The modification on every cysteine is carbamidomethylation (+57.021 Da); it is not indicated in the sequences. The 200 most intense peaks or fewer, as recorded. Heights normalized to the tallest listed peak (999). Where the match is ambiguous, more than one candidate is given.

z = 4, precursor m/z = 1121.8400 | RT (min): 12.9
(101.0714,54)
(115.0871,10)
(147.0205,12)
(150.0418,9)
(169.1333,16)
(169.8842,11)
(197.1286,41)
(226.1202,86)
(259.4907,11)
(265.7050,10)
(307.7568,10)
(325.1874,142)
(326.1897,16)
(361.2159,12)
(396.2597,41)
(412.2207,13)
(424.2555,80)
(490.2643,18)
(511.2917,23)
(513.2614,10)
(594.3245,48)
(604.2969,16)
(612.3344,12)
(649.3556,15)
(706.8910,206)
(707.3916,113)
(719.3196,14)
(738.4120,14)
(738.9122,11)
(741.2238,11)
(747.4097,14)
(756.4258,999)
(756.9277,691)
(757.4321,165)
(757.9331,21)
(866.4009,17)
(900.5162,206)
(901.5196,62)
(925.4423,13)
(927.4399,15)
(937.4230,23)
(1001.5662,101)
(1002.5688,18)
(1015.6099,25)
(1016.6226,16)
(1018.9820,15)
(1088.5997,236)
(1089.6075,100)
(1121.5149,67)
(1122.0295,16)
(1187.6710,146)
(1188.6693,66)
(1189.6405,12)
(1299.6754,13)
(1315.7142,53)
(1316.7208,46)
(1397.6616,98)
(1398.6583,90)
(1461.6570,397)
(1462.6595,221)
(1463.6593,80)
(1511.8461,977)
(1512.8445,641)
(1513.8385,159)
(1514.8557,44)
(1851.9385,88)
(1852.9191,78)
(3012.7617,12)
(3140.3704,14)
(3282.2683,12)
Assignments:
| m/z | ion |
|---|---|
| 361.2159 | y3 +VSR |
| 490.2643 | y4 +E |
| 900.5162 | y8 |
| 1001.5662 | y9 +T |
| 1088.5997 | y10 +S |
| 1187.6710 | y11 +V |
| 594.3245 | y11(2+) |
| 1315.7142 | y12 +Q |
| 706.8910 | y13(2+) +P |
| 1511.8461 | y14 +V |
| 756.4258 | y14(2+) |
| 649.3556 | y12-H2O(2+) |
| 747.4097 | y14-H2O(2+) |
| 169.1333 | int VP-CO |
| 197.1286 | int VP |
| 226.1202 | int PQ |
| 325.1874 | int VPQ |
| 412.2207 | int PQVS |
| 424.2555 | int VPQV |
| 101.0714 | immonium Q |
| 326.1897 | int VPQ isotope |
| 707.3916 | y13(2+) isotope |
| 756.9277 | y14(2+) isotope |
| 757.4321 | y14(2+) 2nd isotope |
| 757.9331 | y14(2+) 3rd isotope |
| 901.5196 | y8 isotope |
| 1002.5688 | y9 isotope |
| 1089.6075 | y10 isotope |
| 1188.6693 | y11 isotope |
| 1316.7208 | y12 isotope |
| 1512.8445 | y14 isotope |
| 1513.8385 | y14 2nd isotope |
Match: NCELFEQLGEYKFQNALLVRYTKKVPQVSTPTLVEVSR, low, 60%
Precursor neutral mass: 4483.331 Da

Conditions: Organism: Homo sapiens. Fragmentation method: HCD.